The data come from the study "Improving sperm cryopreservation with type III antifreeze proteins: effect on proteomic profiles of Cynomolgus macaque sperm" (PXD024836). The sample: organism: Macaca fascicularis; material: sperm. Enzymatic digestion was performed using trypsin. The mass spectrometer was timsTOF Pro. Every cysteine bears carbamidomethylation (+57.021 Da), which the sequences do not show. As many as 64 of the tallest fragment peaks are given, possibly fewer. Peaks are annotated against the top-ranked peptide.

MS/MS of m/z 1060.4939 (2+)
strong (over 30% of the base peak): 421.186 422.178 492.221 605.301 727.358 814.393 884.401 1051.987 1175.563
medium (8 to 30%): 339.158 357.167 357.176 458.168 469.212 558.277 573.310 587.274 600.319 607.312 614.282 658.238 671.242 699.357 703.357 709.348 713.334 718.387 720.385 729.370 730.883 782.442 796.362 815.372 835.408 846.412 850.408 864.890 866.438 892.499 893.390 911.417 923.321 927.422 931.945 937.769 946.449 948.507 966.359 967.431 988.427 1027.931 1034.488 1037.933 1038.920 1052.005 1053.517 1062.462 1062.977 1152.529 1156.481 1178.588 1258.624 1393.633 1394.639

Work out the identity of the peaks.
339.16  b3-H2O
357.18  b3
421.19  y3
492.22  y4
605.30  y5
709.35  b6-H2O
718.39  y6
727.36  b6
814.39  b7
927.42  b8-H2O
931.95  y17(2+)
1051.99  precursor-NH3(2+)
1156.48  b11-H2O
1175.56  y11
1393.63  y13
1394.64  y13 13C

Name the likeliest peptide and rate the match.
EQVLQESMGGDDILLACNK (prob. 0.99)

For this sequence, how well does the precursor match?
That is an error of -9.1 ppm, since the calculated m/z is 1060.5036.